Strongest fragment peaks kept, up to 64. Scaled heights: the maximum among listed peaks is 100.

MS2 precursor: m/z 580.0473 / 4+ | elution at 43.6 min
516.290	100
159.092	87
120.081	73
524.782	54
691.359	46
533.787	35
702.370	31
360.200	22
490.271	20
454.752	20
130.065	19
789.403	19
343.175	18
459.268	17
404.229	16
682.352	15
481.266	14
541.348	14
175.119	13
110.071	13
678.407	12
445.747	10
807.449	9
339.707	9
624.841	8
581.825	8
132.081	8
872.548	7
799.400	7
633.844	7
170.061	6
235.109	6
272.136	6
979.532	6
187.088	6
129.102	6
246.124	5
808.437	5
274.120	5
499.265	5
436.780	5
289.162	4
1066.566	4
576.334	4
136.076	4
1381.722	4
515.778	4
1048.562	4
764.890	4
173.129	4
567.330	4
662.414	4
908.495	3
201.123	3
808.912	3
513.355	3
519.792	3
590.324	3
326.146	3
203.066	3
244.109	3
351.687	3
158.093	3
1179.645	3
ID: RLTGLHETASISDFSWGVANR 99%
PTMs: none
Error: -0.4 ppm
Bonds covered: 16 of 20
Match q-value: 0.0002
Observed mass: 2316.160 Da
Ions assigned: {"immonium H": 110.071, "immonium F": 120.081, "y1-NH3": 158.093, "immonium W": 159.092, "int(SI-CO)": 173.129, "y1": 175.119, "int(SI)": 201.123, "int(SD)": 203.066, "int(FS)": 235.109, "int(WG)": 244.109, "int(SW-CO)": 246.124, "y2-NH3": 272.136, "int(SW)": 274.120, "y2": 289.162, "b6 2+": 339.707, "y3-NH3": 343.175, "y6 2+": 351.687, "y3": 360.200, "b7 2+": 404.229, "b8-H2O 2+": 445.747, "b8 2+": 454.752, "y4": 459.268, "b9-H2O 2+": 481.266, "b9 2+": 490.271, "y5-NH3": 499.265, "a5": 513.355, "y5": 516.290, "b10-H2O 2+": 524.782, "b10 2+": 533.787, "b5": 541.348, "b11 2+": 590.324, "b12-H2O 2+": 624.841, "b12 2+": 633.844, "b6": 678.407, "b13-H2O 2+": 682.352, "b13 2+": 691.359, "y6": 702.370, "b14 2+": 764.890, "y7": 789.403, "b15-H2O 2+": 799.400, "b7": 807.449, "b8": 908.495, "b9": 979.532, "b10-H2O": 1048.562, "b10": 1066.566, "b11": 1179.645, "b13": 1381.722}

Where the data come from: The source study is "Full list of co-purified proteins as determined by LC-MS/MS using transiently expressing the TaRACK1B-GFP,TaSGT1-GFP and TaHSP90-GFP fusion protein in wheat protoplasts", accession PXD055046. Species: Triticum aestivum. Sample details: material: protoplasts; genotype: transient expression of TaSGT1-GFP; treatment: bait TaSGT1-GFP; time: 16 h after transfection; extract: immunoprecipitation eluate. Proteolysis was carried out with trypsin. The peptide ions were fragmented by HCD.